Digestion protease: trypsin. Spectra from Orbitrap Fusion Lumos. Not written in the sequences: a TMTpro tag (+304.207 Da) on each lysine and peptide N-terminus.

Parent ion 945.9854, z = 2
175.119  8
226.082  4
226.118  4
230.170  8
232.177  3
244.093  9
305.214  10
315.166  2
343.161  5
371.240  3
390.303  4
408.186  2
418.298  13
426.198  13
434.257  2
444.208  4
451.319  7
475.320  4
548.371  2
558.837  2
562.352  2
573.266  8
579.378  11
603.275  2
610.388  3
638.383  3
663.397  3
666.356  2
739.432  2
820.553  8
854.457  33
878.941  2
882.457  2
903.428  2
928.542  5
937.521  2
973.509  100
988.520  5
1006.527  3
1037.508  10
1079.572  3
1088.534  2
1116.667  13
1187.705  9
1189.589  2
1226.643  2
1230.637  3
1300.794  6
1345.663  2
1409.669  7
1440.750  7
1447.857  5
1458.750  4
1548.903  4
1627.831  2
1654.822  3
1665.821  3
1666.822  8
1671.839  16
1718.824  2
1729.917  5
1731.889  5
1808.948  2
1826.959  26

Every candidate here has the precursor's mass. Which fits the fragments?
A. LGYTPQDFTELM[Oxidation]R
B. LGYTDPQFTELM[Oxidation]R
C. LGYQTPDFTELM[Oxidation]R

B
Matching b and y ions: 7 for A, 9 for B and 6 for C.

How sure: 0.99
Interpreted peaks:
175.119,y1
305.214,cleaved tag
371.240,y3-CH4SO
390.303,a1
418.298,b1
475.320,b2
610.388,a3
638.383,b3
739.432,b4
854.457,b5
973.509,y8-CH4SO
1037.508,y8
1079.572,b7
1088.534,y9-CH4SO
1189.589,y10-CH4SO
1226.643,b8
1409.669,y12-CH4SO